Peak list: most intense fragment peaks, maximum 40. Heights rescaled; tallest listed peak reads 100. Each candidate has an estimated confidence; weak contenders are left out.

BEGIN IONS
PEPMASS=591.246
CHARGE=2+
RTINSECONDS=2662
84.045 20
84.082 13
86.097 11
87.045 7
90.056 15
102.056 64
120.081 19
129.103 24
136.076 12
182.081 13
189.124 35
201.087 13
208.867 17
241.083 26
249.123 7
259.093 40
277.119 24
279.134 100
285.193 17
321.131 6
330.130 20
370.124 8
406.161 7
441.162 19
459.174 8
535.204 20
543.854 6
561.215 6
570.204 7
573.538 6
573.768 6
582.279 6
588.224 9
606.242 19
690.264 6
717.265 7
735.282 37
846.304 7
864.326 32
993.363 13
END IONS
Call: FEEEAEEEVA
Reliability: 0.99
PTMs: none
Molecular formula: C50H72N10O23
Monoisotopic mass: 1180.4772 Da
Matched intensity: 48%
Bond coverage: 8 of 9
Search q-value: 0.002
Residues the ladder does not order: F1-E2
Assigned peaks:
imm E-H2O: 84.045
y1: 90.056
imm E: 102.056
imm F: 120.081
y2: 189.124
a2: 249.123
b2: 277.119
int EEA: 330.130
b3: 406.161
int EEEA: 459.174
b4: 535.204
b5-H2O: 588.224
b5: 606.242
b6-H2O: 717.265
b6: 735.282
b7: 864.326
b8: 993.363

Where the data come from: Sample source (organism): Homo sapiens. Experimental condition: material: lung tumor tissue; clinical group: non-small cell lung carcinoma; extract: MHC class I immunoprecipitation (W6/32), eluted peptides. No protease was used to prepare these peptides. Instrument: orbitrap.